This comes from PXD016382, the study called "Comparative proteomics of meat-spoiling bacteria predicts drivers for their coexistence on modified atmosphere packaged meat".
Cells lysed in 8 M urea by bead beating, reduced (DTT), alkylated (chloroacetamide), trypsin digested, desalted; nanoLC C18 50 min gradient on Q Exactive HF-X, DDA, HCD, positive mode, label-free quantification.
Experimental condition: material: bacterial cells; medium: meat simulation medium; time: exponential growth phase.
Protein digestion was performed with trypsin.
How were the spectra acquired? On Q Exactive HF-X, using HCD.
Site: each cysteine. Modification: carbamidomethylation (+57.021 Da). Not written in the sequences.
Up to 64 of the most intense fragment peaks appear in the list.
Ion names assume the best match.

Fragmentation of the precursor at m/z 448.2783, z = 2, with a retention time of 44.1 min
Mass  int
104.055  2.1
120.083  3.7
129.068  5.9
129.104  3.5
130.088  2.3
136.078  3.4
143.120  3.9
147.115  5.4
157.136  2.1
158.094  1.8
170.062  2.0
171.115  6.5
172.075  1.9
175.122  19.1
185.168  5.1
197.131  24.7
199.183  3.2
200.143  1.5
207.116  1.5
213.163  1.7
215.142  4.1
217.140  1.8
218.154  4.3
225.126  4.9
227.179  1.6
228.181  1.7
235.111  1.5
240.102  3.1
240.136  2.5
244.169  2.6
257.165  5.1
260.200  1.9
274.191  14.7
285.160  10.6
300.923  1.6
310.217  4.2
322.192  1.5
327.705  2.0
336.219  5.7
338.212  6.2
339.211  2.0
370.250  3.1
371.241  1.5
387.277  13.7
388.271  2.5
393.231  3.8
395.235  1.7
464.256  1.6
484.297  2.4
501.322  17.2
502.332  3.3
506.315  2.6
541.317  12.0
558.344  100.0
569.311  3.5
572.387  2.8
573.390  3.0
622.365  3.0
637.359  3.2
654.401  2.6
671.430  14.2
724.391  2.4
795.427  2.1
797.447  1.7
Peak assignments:
ion	m/z
y1 +R	175.122
y2 +V	274.191
y3 +I	387.277
y4 +N	501.322
y5 +G	558.344
y6 +I	671.430
y6^2+	336.219
b2 +(-18.01)-EI	225.126
b3 +I	338.212
b4 +G	395.235
b6 +NI	622.365
y1-NH3	158.094
y2-NH3	257.165
y3-NH3	370.250
y4-NH3	484.297
y5-NH3	541.317
y6-NH3	654.401
y6-NH3^2+	327.705
b2-H2O	207.116
a2	197.131
a3	310.217
int IG-CO	143.120
int IG	171.115
int GN	172.075
int IV-CO	185.168
int II-CO	199.183
int IV	213.163
int II	227.179
int IGN	285.160
Candidate: (-18.01)-EIIGNIVR
Reliability: fair